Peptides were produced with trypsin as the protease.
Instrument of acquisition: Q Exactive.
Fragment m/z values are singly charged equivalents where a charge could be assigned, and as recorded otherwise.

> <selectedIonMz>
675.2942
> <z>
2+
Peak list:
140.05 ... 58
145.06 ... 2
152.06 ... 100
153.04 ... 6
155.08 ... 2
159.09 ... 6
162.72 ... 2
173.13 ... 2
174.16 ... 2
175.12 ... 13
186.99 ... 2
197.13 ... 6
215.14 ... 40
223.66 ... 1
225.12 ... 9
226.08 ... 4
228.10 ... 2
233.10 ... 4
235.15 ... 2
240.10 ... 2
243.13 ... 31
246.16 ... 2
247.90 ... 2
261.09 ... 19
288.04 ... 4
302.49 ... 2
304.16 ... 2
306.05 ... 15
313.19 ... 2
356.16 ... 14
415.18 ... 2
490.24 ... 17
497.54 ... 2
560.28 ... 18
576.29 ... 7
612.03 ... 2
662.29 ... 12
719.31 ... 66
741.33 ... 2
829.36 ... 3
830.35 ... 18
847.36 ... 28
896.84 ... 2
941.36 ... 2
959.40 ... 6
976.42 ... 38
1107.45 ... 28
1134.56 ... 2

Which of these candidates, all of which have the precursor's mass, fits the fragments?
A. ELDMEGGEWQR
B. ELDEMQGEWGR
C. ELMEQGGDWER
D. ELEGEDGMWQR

C, namely ELMEQGGDWER.

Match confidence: confident
Marked peaks:
ion	m/z
immonium W	159.09
y1	175.12
a2	215.14
b2-H2O	225.12
internal ME-CO	233.10
b2	243.13
internal ME	261.09
y2	304.16
b3-H2O	356.16
y7-H2O^2+	415.18
y3	490.24
y5	662.29
y6	719.31
y7-H2O	829.36
y7-NH3	830.35
y7	847.36
y8-NH3	959.40
y8	976.42
y9	1107.45